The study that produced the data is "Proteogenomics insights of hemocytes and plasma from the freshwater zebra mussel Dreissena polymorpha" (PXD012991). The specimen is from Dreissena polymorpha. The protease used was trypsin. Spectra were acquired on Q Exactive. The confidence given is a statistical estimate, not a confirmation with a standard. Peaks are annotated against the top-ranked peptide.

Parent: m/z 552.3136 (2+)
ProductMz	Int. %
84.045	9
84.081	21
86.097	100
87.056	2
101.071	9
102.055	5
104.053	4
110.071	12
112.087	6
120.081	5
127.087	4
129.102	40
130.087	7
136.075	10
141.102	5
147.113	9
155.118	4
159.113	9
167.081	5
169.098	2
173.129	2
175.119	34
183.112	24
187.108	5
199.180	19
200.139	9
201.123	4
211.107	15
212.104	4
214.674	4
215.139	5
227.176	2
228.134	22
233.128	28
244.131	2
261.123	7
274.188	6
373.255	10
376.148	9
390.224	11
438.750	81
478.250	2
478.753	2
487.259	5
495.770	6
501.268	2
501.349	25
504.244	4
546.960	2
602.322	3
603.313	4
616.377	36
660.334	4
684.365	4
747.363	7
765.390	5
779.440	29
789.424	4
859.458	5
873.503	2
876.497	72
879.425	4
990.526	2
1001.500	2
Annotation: 175.119 -> y1 +R, 274.188 -> y2 +V, 373.255 -> y3 +V, 501.349 -> y4 +K, 616.377 -> y5 +D, 779.440 -> y6 +Y, 390.224 -> y6 2+, 876.497 -> y7 +P, 438.750 -> y7 2+, 990.526 -> y8 +N, 495.770 -> y8 2+, 228.134 -> b2 +LN, 859.458 -> y7-NH3, 487.259 -> y8-NH3 2+, 211.107 -> b2-NH3, 200.139 -> a2, 212.104 -> NP internal, 233.128 -> PY-CO internal, 261.123 -> PY internal, 376.148 -> PYD internal, 504.244 -> PYDK internal, 603.313 -> PYDKV internal, 84.081 -> immonium K-NH3, 86.097 -> immonium L/I, 87.056 -> immonium N, 112.087 -> immonium R-NH3, 136.075 -> immonium Y
Possible peptides:
1. LNPYDKVVR: 99%
Share of listed intensity explained: 70%; Bonds covered: 8 of 8; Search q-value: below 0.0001; Protein's organism: Dreissena polymorpha; Precursor neutral mass: 1102.613 Da